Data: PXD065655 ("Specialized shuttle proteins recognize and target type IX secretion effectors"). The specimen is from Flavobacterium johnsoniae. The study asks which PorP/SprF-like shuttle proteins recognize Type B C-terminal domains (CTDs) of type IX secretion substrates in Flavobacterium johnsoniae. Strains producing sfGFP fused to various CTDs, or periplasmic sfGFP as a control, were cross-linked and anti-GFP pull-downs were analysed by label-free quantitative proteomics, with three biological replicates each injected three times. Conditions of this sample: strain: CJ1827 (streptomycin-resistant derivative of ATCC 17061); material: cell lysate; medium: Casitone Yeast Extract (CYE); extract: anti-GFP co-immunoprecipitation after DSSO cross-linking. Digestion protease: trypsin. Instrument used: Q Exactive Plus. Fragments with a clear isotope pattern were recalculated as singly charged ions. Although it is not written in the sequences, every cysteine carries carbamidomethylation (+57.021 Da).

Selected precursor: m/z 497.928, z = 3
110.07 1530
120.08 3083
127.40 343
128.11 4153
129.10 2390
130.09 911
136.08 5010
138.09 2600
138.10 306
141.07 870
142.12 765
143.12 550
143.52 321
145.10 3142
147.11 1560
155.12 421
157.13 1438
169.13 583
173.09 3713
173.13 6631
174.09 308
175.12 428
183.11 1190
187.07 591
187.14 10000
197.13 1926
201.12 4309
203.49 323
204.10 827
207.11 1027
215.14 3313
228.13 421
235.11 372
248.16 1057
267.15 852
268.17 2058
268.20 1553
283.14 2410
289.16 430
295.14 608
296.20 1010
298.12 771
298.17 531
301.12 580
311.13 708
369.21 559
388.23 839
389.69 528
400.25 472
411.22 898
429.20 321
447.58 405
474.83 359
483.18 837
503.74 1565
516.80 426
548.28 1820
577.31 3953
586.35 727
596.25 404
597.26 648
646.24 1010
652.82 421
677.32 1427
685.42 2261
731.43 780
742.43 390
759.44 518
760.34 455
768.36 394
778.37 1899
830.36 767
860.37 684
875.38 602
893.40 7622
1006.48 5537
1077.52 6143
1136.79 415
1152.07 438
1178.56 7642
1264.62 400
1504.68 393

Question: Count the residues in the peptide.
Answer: The peptide has 13 residues.

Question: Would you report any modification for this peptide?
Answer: No reportable modification.

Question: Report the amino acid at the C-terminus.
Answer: Lysine (K)

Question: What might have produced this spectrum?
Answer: VTITALDTEHYTK
Match confidence: almost certain

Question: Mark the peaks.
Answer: imm(H) at 110.07 | y1-H2O at 129.10 | y1-NH3 at 130.09 | imm(Y) at 136.08 | int. TA-CO at 145.10 | y1 at 147.11 | int. TA at 173.09 | a2 at 173.13 | b2-H2O at 183.11 | int. TI-CO at 187.14 | int. TI-H2O at 197.13 | b2 at 201.12 | int. TI at 215.14 | y2 at 248.16 | b3-H2O at 296.20 | y6^2+ at 389.69 | y3 at 411.22 | int. DTEH at 483.18 | y8^2+ at 503.74 | y4 at 548.28 | y5 at 677.32 | y6 at 778.37 | y7-H2O at 875.38 | y7 at 893.40 | y8 at 1006.48 | y9 at 1077.52 | y10 at 1178.56

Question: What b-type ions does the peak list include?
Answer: b2.

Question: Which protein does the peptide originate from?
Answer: Cell wall-associated hydrolase, NlpC family (SAMN05444388_102544, A0A1M5JHZ9), residues 145 to 157 (shared; other genes: 1).

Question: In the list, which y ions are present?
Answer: y1, y2, y3, y4, y5, y6, y7, y8, y9 and y10.